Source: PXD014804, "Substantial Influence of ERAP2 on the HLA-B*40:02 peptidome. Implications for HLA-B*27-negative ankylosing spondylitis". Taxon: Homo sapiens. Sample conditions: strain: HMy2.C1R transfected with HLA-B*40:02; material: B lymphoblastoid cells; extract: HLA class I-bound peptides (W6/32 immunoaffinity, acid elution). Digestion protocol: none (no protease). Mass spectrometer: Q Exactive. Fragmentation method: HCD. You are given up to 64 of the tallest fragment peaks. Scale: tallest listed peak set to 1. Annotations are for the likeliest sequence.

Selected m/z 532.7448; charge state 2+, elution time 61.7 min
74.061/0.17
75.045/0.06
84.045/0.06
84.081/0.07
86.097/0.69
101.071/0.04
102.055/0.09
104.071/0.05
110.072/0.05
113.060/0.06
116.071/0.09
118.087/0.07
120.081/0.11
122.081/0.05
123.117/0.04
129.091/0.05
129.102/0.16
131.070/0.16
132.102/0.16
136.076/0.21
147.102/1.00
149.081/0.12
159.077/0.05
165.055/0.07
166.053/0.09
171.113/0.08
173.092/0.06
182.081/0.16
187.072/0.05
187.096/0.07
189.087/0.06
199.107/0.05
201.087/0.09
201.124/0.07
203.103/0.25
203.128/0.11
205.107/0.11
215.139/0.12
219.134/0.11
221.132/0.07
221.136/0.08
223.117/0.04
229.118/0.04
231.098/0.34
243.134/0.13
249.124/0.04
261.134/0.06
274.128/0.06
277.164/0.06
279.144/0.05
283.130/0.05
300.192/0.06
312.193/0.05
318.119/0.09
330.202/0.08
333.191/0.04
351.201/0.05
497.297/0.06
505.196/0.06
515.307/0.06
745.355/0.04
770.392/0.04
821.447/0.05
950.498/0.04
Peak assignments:
86.097	immonium L/I
231.098	b2
203.103	a2
74.061	a1
132.102	y1
215.139	y2-18
102.055	immonium E
330.202	y3
84.045	immonium E-18
505.196	internal IEDM(ox)
312.193	y3-18
770.392	y7-64
Best candidate: TEIEDM(ox)PTL
How sure: strong, 90%
Bonds covered: 3 of 8
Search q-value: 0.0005
Protein: E3 ubiquitin-protein ligase RNF168 (RNF168, Q8IYW5)
Location: 269-277
Protein's organism: Homo sapiens
Precursor neutral mass: 1063.475 Da
Order not shown by the fragments: T1-E2, I3-M6, P7-T8